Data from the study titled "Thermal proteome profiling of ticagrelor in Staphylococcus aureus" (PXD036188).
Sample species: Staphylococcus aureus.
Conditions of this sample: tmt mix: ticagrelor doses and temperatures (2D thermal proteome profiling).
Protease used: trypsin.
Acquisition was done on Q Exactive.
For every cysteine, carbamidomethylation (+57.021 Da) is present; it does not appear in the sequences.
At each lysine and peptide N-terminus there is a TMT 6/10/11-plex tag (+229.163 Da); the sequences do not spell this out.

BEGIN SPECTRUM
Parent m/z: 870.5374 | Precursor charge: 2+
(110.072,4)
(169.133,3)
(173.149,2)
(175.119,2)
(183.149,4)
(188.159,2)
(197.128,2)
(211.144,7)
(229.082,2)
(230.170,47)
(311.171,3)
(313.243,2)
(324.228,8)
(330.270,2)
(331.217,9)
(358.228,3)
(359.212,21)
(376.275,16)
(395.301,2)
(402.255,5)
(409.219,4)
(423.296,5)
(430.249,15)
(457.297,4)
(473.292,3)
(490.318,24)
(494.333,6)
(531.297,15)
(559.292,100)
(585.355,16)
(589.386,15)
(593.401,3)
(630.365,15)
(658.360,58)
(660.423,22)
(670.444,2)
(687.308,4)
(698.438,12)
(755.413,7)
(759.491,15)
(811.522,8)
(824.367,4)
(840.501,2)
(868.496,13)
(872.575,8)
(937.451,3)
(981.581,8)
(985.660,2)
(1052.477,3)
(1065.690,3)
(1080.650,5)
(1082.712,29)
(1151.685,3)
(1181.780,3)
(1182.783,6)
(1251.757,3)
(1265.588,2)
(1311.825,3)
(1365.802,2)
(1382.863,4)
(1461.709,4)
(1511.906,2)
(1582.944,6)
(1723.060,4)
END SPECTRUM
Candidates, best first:
1. EAEVPIIVAVNK (near certain, 99%)
Share of listed intensity explained: 81%; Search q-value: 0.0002; Source protein: Translation initiation factor IF-2 (infB, P65133)
Peak labels: {"int(VP-CO)": 169.133, "int(PI-CO)": 183.149, "int(VP)": 197.128, "int(PI)": 211.144, "whole tag": 230.170, "int(PII)": 324.228, "a1": 331.217, "b1": 359.212, "y1": 376.275, "a2": 402.255, "int(VPII)": 423.296, "b2": 430.249, "y2-NH3": 473.292, "y2": 490.318, "int(PIIVA)": 494.333, "a3": 531.297, "b3": 559.292, "y3": 589.386, "int(PIIVAV)": 593.401, "a4": 630.365, "b4": 658.360, "y4": 660.423, "b5": 755.413, "y5": 759.491, "a6": 840.501, "b6": 868.496, "y6": 872.575, "b7": 981.581, "y7": 985.660, "y8-NH3": 1065.690, "b8": 1080.650, "y8": 1082.712, "b9": 1151.685, "y9": 1181.780}